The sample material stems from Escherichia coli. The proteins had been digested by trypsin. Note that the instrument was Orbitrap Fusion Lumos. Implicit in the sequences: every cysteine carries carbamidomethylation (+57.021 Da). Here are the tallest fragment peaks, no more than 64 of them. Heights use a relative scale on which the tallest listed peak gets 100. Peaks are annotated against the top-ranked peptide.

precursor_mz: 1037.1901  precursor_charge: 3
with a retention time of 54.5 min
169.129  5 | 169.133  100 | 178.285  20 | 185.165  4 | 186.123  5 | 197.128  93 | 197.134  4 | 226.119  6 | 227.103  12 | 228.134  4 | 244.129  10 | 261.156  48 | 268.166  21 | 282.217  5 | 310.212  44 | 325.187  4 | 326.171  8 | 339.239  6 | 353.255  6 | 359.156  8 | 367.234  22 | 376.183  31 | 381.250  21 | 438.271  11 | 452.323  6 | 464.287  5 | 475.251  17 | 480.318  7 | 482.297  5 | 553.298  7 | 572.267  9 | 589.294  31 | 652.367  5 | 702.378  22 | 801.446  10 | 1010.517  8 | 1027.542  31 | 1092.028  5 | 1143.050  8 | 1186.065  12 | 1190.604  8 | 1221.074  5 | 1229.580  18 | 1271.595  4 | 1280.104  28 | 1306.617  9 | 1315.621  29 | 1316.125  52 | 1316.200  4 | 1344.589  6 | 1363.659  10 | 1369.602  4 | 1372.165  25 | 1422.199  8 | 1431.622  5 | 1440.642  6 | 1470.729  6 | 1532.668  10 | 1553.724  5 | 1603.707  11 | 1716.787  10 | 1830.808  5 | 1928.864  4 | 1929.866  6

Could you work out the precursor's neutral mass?
Evaluating 3 × (m/z − 1.00728) gives 3108.548 Da.

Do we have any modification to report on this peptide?
No modification to report.

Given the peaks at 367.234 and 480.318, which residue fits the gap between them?
Gap 113.084: leucine or isoleucine (L/I), residue mass 113.084.

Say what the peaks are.
261.16 y2 | 376.18 y3 | 475.25 y4 | 589.29 y5 | 702.38 y6 | 801.45 y7 | 1027.54 y9 | 1190.60 y10 | 1092.03 y18^2 | 1186.07 y20^2 | 1229.58 y21^2 | 1280.10 y22^2 | 1315.62 y23^2 | 1372.17 y24^2 | 268.17 b3 | 367.23 b4 | 480.32 b5 | 244.13 y2-NH3 | 359.16 y3-NH3 | 572.27 y5-NH3 | 1010.52 y9-NH3 | 1221.07 y21-NH3^2 | 1271.60 y22-NH3^2 | 1306.62 y23-H2O^2 | 1363.66 y24-NH3^2 | 339.24 a4 | 452.32 a5 | 169.13 int. PV-CO | 197.13 int. PV | 227.10 int. PE | 228.13 int. LN | 310.21 int. IPV | 326.17 int. PEV | 381.25 int. PVIA | 482.30 int. PVIAT | 553.30 int. PEVLN | 652.37 int. PEVLNV | 1316.13 y23^2+i

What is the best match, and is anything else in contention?
GIPVIATSSTCTFALRDEYPEVLNVDNK, high